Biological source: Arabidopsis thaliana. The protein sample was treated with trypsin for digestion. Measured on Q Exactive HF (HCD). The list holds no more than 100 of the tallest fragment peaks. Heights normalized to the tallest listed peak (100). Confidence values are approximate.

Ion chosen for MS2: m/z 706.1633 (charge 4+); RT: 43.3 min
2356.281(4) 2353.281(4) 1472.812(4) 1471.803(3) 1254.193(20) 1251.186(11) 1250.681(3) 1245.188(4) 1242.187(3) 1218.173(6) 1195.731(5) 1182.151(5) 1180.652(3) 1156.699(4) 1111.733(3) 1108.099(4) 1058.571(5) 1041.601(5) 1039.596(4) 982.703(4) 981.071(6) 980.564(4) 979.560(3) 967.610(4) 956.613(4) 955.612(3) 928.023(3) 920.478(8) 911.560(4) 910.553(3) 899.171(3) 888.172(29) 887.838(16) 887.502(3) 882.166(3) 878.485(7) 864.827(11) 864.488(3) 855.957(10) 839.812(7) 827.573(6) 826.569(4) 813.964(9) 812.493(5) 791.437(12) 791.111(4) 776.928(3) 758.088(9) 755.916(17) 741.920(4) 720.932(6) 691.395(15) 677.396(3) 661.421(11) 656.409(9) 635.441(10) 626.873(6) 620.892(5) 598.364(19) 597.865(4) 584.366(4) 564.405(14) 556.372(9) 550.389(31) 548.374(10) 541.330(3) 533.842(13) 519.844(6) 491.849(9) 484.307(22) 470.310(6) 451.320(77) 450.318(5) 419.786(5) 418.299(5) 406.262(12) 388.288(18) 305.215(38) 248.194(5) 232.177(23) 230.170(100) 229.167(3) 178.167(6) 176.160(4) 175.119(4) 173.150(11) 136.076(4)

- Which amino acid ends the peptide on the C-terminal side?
  Lysine (K).

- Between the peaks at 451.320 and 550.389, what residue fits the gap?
  The match is valine (V): gap 99.069, residue mass 99.068.

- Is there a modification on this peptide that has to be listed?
  Yes. Modification(s): a TMTpro tag on the N-terminus, a TMTpro tag on K2, a TMTpro tag on K12 and a TMTpro tag on K14.

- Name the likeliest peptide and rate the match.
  {"[TMTpro]-TK[TMTpro]EVEGEEAEEK[TMTpro]VK[TMTpro]": 0.99}

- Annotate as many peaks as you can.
  451.320 is y1, 305.215 is intact tag, 550.389 is y2, 484.307 is b3(2+), 598.364 is b5(2+), 755.916 is b8(2+), 691.395 is b7(2+), 533.842 is b4(2+), 406.262 is b1, 791.437 is b9(2+), 661.421 is internal K[TMTpro]EV, 855.957 is b10(2+), 813.964 is y9(2+), 556.372 is y4(2+), 656.409 is y6(2+), 758.088 is b12(3+), 491.849 is y3(2+), 920.478 is b11(2+), 878.485 is y10(2+), 626.873 is b6(2+), 720.932 is y7(2+), 620.892 is y5(2+), 419.786 is b2(2+), 967.610 is b3, 791.111 is b13(3+), 928.023 is y11(2+), 1111.733 is y4

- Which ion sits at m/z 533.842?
  m/z 533.842 = b4(2+); the first 4 residues (TKEV), charge 2+.

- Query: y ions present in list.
  y1, y2, y3, y4, y5, y6, y7, y9, y10 and y11.